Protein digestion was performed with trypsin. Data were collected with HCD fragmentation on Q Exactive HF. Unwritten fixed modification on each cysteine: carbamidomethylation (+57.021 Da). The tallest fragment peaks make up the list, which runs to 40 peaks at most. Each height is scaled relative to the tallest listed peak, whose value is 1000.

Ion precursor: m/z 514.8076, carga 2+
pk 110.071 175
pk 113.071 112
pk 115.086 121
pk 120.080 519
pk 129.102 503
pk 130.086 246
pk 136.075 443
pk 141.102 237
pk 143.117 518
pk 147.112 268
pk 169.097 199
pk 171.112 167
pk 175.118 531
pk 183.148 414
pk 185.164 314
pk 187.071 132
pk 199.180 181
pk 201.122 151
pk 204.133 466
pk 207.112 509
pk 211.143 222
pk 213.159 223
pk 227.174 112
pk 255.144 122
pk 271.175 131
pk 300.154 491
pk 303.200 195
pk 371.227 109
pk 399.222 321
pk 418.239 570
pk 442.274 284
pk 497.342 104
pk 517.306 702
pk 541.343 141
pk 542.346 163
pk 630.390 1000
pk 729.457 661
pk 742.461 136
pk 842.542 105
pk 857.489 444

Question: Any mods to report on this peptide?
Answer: No.

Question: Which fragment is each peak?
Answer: 175.118 is y1 +R, 418.239 is y4 +GVS, 517.306 is y5 +V, 630.390 is y6 +L, 729.457 is y7 +V, 842.542 is y8 +I, 187.071 is b2 +AD, 300.154 is b3 +I, 399.222 is b4 +V, 371.227 is a4

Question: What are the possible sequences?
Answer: ADIVLVGVSR
Match confidence: 99%

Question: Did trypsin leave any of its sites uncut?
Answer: Missed sites: 0.

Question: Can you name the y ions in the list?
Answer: y1, y4, y5, y6, y7 and y8.